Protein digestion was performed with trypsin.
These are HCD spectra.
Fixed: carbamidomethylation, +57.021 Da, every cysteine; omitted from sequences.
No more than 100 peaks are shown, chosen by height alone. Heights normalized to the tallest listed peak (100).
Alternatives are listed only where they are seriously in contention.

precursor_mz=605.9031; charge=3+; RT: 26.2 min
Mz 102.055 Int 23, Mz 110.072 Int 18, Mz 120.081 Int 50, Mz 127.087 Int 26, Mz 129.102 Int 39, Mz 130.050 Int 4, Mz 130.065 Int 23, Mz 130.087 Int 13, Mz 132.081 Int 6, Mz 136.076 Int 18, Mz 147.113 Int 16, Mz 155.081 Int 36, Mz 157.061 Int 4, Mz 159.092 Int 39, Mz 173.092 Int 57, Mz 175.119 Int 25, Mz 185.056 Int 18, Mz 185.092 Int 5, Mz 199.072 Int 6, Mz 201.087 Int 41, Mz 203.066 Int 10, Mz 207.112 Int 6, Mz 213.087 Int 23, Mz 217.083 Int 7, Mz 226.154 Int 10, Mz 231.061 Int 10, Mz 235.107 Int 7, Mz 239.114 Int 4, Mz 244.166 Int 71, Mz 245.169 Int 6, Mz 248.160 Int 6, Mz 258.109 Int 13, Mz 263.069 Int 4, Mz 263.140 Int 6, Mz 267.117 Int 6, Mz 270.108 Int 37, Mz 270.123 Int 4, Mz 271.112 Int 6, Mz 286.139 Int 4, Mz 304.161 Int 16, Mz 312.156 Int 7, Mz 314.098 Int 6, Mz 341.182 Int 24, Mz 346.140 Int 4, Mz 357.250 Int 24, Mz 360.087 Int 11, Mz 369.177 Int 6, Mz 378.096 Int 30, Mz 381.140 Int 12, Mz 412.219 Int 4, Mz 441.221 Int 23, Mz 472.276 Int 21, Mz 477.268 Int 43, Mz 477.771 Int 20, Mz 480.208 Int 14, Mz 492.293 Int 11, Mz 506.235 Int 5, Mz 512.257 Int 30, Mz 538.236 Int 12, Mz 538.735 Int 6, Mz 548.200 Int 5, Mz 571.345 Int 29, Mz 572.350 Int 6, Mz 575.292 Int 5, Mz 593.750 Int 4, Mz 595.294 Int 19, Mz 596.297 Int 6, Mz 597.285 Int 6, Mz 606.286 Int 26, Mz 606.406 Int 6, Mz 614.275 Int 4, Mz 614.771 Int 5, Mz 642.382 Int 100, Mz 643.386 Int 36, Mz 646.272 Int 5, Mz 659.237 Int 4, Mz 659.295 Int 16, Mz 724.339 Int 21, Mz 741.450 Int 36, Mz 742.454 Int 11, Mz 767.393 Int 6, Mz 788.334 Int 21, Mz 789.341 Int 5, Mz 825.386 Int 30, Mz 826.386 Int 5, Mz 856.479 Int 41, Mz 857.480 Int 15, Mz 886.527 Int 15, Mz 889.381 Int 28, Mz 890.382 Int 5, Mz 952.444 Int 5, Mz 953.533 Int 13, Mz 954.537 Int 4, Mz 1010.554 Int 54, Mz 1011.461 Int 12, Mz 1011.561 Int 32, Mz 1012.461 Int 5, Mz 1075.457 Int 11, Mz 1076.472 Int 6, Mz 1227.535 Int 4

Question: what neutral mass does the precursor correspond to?
1814.687 Da, the result of (m/z minus 1.00728) times 3.

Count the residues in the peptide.
14 residues in total.

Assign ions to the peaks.
175.119 is y1 | 304.161 is y2 | 441.221 is y3 | 512.257 is y4 | 659.295 is y5 | 788.334 is y6 | 889.381 is y7 | 1075.457 is y8 | 538.236 is y8^2 | 646.272 is y10^2 | 480.208 is y11^3 | 231.061 is b2 | 378.096 is b3 | 595.294 is y5-64 | 724.339 is y6-64 | 825.386 is y7-64 | 1011.461 is y8-64 | 506.235 is y8-64^2 | 593.750 is y9-18^2 | 1227.535 is y10-64 | 614.275 is y10-64^2 | 314.098 is b3-64 | 360.087 is b3-18 | 548.200 is b5-64 | 203.066 is a2 | 102.055 is imm. E | 110.072 is imm. H | 120.081 is imm. F | 159.092 is imm. W | 538.735 is y8^2 isotope | 596.297 is y5-64 isotope | 614.771 is y10-64^2 isotope | 789.341 is y6 isotope | 826.386 is y7-64 isotope | 890.382 is y7 isotope | 1012.461 is y8-64 isotope

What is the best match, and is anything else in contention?
1. DDM[+15.9949]FSEWTEM[+15.9949]AHER (prob. 99%)